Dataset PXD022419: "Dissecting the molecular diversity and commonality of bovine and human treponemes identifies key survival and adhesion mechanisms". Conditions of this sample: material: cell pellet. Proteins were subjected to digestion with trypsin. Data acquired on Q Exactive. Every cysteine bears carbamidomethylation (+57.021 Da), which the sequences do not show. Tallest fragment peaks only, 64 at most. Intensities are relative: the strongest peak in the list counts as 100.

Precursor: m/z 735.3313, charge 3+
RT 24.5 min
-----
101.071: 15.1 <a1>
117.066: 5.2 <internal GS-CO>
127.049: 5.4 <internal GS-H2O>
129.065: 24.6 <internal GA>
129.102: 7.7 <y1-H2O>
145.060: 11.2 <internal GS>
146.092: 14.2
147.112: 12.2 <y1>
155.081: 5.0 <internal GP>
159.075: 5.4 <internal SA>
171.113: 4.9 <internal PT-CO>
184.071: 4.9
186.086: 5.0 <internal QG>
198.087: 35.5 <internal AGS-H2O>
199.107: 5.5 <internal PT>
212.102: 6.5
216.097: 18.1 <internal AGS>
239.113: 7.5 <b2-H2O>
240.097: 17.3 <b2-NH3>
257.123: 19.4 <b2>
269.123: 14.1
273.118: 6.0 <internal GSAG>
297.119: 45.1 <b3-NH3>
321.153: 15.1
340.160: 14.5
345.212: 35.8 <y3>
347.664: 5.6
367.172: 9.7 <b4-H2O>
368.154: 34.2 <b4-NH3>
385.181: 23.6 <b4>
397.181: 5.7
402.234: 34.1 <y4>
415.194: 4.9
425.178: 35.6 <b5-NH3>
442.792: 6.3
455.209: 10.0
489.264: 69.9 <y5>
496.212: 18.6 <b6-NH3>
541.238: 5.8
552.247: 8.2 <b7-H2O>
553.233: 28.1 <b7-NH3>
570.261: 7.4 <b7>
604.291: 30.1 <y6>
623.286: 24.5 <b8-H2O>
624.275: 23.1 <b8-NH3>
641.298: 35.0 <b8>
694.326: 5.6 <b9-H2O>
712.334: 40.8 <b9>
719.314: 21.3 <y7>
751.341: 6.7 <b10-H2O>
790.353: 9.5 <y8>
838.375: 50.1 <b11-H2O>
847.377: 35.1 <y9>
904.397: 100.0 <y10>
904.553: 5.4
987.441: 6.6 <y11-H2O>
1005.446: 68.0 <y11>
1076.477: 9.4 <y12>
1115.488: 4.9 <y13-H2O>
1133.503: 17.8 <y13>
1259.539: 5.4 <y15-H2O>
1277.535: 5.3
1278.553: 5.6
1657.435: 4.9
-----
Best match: QQGAGAGAAGSAGSGATGGADDSGPTK
Reliability: high
Elemental formula: C85H138N30O39 | Calculated monoisotopic mass: 2202.9737 Da | Share of listed intensity explained: 89% | Neutral mass: 2202.972 Da | Residues whose order the peaks leave open: G3-A4, G5-G7, G10-S14, P25-T26